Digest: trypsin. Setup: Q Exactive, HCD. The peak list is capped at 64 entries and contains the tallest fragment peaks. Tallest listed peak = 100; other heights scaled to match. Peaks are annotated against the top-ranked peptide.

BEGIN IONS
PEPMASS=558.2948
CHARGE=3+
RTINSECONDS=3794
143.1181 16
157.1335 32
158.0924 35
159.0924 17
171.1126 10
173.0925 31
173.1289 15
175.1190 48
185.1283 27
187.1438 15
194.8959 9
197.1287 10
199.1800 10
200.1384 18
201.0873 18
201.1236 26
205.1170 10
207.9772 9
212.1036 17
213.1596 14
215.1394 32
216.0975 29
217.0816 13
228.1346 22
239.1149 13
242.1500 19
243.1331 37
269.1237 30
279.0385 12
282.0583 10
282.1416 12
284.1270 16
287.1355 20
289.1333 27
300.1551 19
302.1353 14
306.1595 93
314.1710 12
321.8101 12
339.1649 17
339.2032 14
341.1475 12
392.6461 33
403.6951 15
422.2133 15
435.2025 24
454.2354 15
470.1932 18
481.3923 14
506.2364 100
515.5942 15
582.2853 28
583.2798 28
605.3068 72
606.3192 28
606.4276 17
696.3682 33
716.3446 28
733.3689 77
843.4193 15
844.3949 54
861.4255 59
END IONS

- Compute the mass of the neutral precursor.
  Result 1671.863 Da; calc: (m/z − 1.00728) × 3.

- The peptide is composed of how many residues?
  15 residues long.

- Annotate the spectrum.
  175.1190 y1+ +R, 306.1595 y2+ +M, 435.2025 y3+ +E, 506.2364 y4+ +A, 605.3068 y5+ +V, 733.3689 y6+ +Q, 861.4255 y7+ +Q, 185.1283 b2+ +LA, 158.0924 y1-NH3+, 289.1333 y2-NH3+, 716.3446 y6-NH3+, 843.4193 y7-H2O+, 844.3949 y7-NH3+, 422.2133 y7-H2O++, 282.1416 b3-NH3+, 582.2853 b6-H2O+, 157.1335 a2+, 143.1181 int VA-CO, 171.1126 int VA, 173.0925 int TA, 200.1384 int VQ-CO, 201.0873 int AE, 213.1596 int IV, 215.1394 int EI-CO, 216.0975 int NT, 228.1346 int VQ, 243.1331 int EI, 269.1237 int ANT-H2O, 287.1355 int ANT, 300.1551 int VAE, 302.1353 int TAE, 314.1710 int AEI

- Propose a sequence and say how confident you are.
  #1 LANTAEIVQQVAEMR, secure

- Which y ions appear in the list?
  y1, y2, y3, y4, y5, y6 and y7.

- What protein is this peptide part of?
  Uncharacterized protein (MMYC01_207568, A0A175W0B2), residues 192 to 206.

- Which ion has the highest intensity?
  m/z 506.2364 represents y4+, namely the last 4 residues (AEMR), charge 1+.